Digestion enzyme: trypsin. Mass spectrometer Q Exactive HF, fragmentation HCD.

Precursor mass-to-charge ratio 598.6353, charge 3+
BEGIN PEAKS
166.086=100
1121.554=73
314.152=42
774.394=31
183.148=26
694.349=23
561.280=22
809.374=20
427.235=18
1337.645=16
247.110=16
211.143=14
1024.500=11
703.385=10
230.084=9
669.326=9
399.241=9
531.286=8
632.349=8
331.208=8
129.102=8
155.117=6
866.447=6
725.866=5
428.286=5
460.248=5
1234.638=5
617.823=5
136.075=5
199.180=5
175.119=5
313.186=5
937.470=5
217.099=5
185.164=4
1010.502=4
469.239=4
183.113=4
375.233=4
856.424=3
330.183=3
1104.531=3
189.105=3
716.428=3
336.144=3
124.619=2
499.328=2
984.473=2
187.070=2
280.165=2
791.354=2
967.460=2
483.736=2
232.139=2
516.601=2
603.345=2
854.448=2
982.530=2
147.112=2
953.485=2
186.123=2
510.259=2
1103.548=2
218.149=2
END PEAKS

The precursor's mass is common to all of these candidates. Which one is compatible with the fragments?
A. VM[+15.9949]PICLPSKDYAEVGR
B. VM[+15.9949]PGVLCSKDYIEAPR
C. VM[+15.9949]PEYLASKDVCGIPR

Candidate A, VM[+15.9949]PICLPSKDYAEVGR. For the b and y ions, the match counts are 19 for A, 4 for B and 4 for C.

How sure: 99%
Assigned peaks:
m/z 136.075: immonium Y
m/z 175.119: y1
m/z 183.113: b2-CH4SO
m/z 183.148: internal PI-CO
m/z 189.105: internal IC-CO
m/z 211.143: internal PI
m/z 217.099: internal IC
m/z 232.139: y2
m/z 247.110: b2
m/z 280.165: b3-CH4SO
m/z 313.186: internal PSK
m/z 314.152: internal PIC
m/z 330.183: internal ICL
m/z 331.208: y3
m/z 427.235: internal PICL
m/z 460.248: y4
m/z 469.239: y8^2+
m/z 516.601: y14^3+
m/z 531.286: y5
m/z 561.280: y10^2+
m/z 617.823: y11^2+
m/z 669.326: y12^2+
m/z 694.349: y6
m/z 725.866: y13^2+
m/z 774.394: y14^2+
m/z 809.374: y7
m/z 937.470: y8
m/z 1024.500: y9
m/z 1103.548: y10-H2O
m/z 1104.531: y10-NH3
m/z 1121.554: y10
m/z 1234.638: y11
m/z 1337.645: y12